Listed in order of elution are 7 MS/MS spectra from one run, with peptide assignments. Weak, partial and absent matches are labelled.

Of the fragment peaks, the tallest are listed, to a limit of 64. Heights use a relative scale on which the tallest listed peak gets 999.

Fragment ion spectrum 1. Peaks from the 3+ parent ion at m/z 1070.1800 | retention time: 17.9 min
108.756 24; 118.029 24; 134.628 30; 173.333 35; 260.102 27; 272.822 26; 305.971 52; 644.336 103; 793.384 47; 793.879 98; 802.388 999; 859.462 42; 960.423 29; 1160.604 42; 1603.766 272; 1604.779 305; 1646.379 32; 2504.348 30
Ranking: unknown
Neutral mass: 3207.518 Da

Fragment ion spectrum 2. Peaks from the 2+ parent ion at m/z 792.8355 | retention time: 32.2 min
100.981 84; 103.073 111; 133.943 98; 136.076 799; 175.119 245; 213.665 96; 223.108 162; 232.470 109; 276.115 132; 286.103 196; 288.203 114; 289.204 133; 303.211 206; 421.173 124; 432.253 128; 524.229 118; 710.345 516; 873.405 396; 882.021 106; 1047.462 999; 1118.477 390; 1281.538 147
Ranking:
* ESSYAC(+71.04)YYDEKR [90%]
Matched intensity: 79%
Taxon: Homo sapiens
Neutral mass: 1583.656 Da
Fragment ions:
y(1)	175.119
y(2)	303.211
y(3)	432.253
y(5)	710.345
y(6)	873.405
y(7)	1047.462
y(7)^2	524.229
y(8)	1118.477
y(9)	1281.538
b(3)-H2O	286.103
a(3)	276.115
imm Y	136.076

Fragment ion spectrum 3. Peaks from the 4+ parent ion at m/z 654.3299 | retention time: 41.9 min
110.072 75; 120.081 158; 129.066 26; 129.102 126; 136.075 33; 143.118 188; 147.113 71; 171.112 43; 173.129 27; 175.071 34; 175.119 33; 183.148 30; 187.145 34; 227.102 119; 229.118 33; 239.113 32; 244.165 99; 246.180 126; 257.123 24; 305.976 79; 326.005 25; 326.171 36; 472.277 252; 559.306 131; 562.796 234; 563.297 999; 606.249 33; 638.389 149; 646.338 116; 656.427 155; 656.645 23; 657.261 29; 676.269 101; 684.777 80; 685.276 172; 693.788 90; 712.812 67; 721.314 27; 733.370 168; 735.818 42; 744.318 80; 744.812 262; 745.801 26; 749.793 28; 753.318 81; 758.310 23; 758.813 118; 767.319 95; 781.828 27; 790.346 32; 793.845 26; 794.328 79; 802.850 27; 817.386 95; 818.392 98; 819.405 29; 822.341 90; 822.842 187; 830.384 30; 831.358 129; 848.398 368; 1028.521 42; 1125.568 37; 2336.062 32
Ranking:
* QQRAAVGVSMAHFSVSDALMSPPPK picked at isotope +3 [55%]
* GDPDRPEDQVLM(+15.99)RSLRDFNIPK [15%]
Another sequence also explains some of the peaks.
Neutral mass: 2613.290 Da (M+3 peak)
Fragment ions for the leading candidate:
y(1)	147.113
y(2)	244.165
y(3)^2	171.112
b(2)	257.123
b(10)	1028.521
y(1)-H2O	129.102
b(2)-H2O	239.113
imm H	110.072
imm F	120.081

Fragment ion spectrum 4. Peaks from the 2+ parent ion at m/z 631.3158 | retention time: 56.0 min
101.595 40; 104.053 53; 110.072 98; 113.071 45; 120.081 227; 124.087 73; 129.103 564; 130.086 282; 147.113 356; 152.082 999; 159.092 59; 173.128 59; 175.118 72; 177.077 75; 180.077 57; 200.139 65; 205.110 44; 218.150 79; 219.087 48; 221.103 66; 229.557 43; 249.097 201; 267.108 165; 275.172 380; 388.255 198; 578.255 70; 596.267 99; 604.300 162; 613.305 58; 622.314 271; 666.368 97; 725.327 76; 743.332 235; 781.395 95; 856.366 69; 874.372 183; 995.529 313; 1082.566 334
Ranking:
* (+42.01)-HSTLDFMLGAK [90%]
Matched intensity: 87%
Taxon: Homo sapiens
Neutral mass: 1260.617 Da
Fragment ions:
y(1)	147.113
y(2)	218.150
y(3)	275.172
y(4)	388.255
y(6)	666.368
y(7)	781.395
y(9)	995.529
y(10)	1082.566
b(1)	180.077
b(2)	267.108
b(5)	596.267
b(6)	743.332
b(7)	874.372
y(1)-H2O	129.103
y(1)-NH3	130.086
y(2)-H2O	200.139
b(2)-H2O	249.097
b(5)-H2O	578.255
b(6)-H2O	725.327
b(7)-H2O	856.366
a(1)	152.082
precursor-H2O^2	622.314
imm M	104.053
imm H	110.072
imm F	120.081

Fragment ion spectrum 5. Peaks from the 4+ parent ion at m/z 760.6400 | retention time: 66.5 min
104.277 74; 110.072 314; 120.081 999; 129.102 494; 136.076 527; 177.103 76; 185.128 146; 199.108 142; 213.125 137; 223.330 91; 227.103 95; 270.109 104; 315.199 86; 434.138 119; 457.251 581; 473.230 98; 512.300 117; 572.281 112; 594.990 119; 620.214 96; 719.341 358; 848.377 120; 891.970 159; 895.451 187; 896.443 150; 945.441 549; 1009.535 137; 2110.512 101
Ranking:
* KDLLEDKILYSHLVDYFPEFDGPQR picked at isotope +2 [90%]
Matched intensity: 66%
Taxon: Homo sapiens
Neutral mass: 3038.531 Da (M+2 peak)
Fragment ions:
y(4)	457.251
y(5)	572.281
y(6)	719.341
y(7)	848.377
y(8)	945.441
y(8)^2	473.230
b(15)^2	891.970
b(15)^3	594.990
b(2)-NH3	227.103
internal DGP	270.109
imm H	110.072
imm F	120.081
imm Y	136.076

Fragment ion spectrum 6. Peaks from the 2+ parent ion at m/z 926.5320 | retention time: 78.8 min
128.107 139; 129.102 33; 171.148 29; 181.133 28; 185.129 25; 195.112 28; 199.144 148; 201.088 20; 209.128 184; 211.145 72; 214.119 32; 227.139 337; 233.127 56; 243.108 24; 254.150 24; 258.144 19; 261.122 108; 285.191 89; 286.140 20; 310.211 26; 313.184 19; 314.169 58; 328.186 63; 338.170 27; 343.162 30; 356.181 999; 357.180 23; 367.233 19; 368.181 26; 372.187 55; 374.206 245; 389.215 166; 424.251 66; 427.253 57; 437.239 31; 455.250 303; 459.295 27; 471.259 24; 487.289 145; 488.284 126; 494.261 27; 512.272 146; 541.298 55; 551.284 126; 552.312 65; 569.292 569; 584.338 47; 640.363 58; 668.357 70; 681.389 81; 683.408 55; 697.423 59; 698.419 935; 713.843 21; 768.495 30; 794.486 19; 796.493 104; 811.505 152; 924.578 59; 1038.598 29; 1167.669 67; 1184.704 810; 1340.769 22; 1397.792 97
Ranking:
* (+42.01)-IAEVGGVPYLLPLVNQK [90%]
Matched intensity: 90%
Taxon: Homo sapiens
Neutral mass: 1851.049 Da
Fragment ions:
y(3)	389.215
y(4)	488.284
y(6)	698.419
y(7)	811.505
y(8)	924.578
y(10)	1184.704
b(2)	227.139
b(3)	356.181
b(4)	455.250
b(5)	512.272
b(6)	569.292
b(7)	668.357
y(1)-H2O	129.102
y(2)-NH3	258.144
y(3)-NH3	372.187
y(4)-NH3	471.259
y(5)-NH3	584.338
y(6)-NH3	681.389
y(7)-NH3	794.486
y(10)-NH3	1167.669
b(2)-H2O	209.128
b(3)-H2O	338.170
b(4)-H2O	437.239
b(5)-H2O	494.261
b(6)-H2O	551.284
a(1)	128.107
a(2)	199.144
a(3)	328.186
a(4)	427.253
a(6)	541.298
a(7)	640.363
internal AE	201.088
internal LP	211.145
internal VN	214.119
internal PY-CO	233.127
internal NQ	243.108
internal GVP	254.150
internal PY	261.122
internal EVG	286.140
internal PLV	310.211
internal VGGV	313.184
internal EVGG	343.162
internal AEVG	357.180
internal PYL	374.206
internal PYLL	487.289
internal PLVNQ	552.312
internal PYLLPL	697.423

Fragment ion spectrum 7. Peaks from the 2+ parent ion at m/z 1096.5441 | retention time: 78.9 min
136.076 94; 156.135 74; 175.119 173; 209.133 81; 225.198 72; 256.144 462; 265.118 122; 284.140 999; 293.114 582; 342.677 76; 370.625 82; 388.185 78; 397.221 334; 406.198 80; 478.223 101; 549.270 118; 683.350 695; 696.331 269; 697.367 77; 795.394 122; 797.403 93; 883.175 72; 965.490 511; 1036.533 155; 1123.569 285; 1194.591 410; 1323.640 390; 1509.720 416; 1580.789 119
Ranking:
* (+26.02)-AWITNAWEASAAVVFASTDR [85%]
Matched intensity: 78%
Taxon: Homo sapiens
Neutral mass: 2191.074 Da
Fragment ions:
y(1)	175.119
y(4)	478.223
y(5)	549.270
y(6)	696.331
y(7)	795.394
y(9)	965.490
y(10)	1036.533
y(11)	1123.569
y(12)	1194.591
y(13)	1323.640
y(14)	1509.720
y(15)	1580.789
b(2)	284.140
b(3)	397.221
b(6)	683.350
a(2)	256.144

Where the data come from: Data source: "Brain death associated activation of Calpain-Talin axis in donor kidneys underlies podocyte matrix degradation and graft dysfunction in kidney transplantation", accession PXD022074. Species of origin: Homo sapiens. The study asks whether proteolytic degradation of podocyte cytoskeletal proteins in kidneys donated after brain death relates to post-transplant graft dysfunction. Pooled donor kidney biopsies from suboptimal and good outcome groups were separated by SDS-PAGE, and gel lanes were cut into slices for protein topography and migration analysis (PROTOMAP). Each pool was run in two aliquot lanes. Recorded for this sample: run type: fraction series; material: kidney cortex biopsy, pooled; fraction: gel slice 16. Protease for the digest: trypsin. Instrument of acquisition: Q Exactive HF.